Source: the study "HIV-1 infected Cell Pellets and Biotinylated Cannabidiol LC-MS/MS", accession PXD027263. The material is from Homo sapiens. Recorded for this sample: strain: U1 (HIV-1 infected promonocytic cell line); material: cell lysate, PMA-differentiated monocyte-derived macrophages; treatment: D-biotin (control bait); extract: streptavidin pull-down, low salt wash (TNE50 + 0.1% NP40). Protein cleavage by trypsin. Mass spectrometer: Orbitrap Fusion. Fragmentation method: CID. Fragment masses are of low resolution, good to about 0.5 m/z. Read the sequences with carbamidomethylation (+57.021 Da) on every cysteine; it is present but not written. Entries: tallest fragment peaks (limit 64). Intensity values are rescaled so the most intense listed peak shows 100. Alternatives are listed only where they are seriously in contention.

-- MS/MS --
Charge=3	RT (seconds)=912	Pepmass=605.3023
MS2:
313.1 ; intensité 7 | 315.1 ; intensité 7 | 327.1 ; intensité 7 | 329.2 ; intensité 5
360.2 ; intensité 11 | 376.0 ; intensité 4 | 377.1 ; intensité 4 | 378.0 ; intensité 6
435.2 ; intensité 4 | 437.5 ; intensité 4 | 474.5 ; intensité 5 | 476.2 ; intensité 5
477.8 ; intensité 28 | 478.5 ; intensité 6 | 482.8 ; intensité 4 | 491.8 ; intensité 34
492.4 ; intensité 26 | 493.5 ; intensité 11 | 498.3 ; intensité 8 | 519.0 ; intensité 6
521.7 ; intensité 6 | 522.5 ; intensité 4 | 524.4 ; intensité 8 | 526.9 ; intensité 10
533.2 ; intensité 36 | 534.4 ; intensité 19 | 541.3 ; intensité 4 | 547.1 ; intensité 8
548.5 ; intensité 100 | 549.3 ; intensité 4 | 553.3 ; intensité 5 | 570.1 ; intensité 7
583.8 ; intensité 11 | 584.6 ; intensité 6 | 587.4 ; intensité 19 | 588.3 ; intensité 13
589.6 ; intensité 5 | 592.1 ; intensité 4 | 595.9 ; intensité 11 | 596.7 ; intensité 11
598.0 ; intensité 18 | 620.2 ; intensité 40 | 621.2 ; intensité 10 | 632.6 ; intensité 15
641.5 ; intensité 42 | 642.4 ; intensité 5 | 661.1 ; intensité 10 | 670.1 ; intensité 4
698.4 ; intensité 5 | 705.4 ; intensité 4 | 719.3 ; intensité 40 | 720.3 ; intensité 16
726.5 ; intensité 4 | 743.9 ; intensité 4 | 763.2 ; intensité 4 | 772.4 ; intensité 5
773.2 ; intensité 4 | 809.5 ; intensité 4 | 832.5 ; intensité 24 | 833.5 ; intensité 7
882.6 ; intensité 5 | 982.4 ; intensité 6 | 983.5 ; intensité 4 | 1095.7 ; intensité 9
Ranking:
1. AAFHPTM[Oxidation]PLIVSGADDR (confidence 0.99)
PTMs: oxidation on M7 | Elemental formula: C79H124N22O25S | Theoretical neutral mass: 1812.8829 Da | Bond coverage: 9 of 16 | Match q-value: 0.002 | Protein: Coatomer subunit alpha (COPA, P53621) | Residues: 211-227 | Species: Homo sapiens | Precursor neutral mass: 1812.885 Da | Termini: one end was not made by the enzyme
Marked peaks: y4 (476.2), y5 (533.2), y6 (620.2), y7 (719.3), y7++ (360.2), y8 (832.5), b5 (524.4), b7 (772.4), b8++ (435.2), b9 (982.4), b9++ (491.8), b10 (1095.7), b10++ (548.5), b11++ (598.0), b12++ (641.5), b13++ (670.1), b14++ (705.4), b12-H2O++ (632.6), b13-H2O++ (661.1), y6 isotope (621.2), y7 isotope (720.3), y8 isotope (833.5), b9 isotope (983.5)